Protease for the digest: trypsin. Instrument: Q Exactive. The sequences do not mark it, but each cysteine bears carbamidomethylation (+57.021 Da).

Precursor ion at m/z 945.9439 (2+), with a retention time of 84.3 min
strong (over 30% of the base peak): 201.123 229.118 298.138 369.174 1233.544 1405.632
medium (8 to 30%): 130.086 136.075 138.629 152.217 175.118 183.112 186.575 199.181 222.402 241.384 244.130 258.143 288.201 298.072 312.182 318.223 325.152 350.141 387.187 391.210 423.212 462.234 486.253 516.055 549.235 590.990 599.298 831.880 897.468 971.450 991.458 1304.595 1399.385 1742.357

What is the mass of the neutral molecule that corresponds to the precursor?
The value is 1889.873 Da, the product of (m/z − 1.00728) and 2.

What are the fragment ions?
- y3, 462.23
- y4, 599.30
- y7, 971.45
- y9, 1233.54
- y10, 1304.60
- y11, 1405.63
- y14^2+, 831.88
- b2, 229.12
- b4, 387.19
- b5, 486.25
- y1-NH3, 130.09
- y2-H2O, 258.14
- b3-H2O, 298.14
- b4-H2O, 369.17
- a2, 201.12
- int DK, 244.13

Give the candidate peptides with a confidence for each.
DISAVTAFDKEDHWEK, firm